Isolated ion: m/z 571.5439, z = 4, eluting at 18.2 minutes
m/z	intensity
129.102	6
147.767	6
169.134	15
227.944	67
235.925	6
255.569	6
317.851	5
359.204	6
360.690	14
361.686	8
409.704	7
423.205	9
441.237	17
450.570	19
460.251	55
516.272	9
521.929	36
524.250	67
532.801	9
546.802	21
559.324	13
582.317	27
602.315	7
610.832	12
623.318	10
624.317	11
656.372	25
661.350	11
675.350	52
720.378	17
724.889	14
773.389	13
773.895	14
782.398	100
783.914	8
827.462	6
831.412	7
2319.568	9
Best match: VREKSVQQHAGEVDPVTTM[+15.9949]R, probability 99%
Chemical formula: C94H159N31O33S | Monoisotopic mass: 2282.1437 Da | Explained intensity: 72% | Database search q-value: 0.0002 | Source protein: Hydroxyacylglutathione hydrolase, mitochondrial (Hagh, A0A0A7HSI1) | Taxon: Heterocephalus glaber | Precursor neutral mass: 2282.146 Da
Explained peaks:
ion	m/z
b14^2	782.398
y4	524.250
y4-CH4SO	460.251
b12^2	675.350
b14^3	521.929
b10^2	582.317
y6-CH4SO	656.372
b9^2	546.802
b12^3	450.570
y6	720.378
b13^2	724.889
b14-NH3^2	773.895
y6^2	360.690
b14-H2O^2	773.389
y5-CH4SO	559.324
b11^2	610.832
y5	623.318
y3	423.205
b11-NH3^2	602.315
b7	827.462
y3-CH4SO	359.204

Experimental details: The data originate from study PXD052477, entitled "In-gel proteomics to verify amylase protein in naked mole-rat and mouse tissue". Species in the dataset: Mus musculus and Heterocephalus glaber. Sample details: extract: in-gel tryptic digest. The proteins had been digested by trypsin. The spectra come from Orbitrap Exploris 480, and fragmentation was by HCD.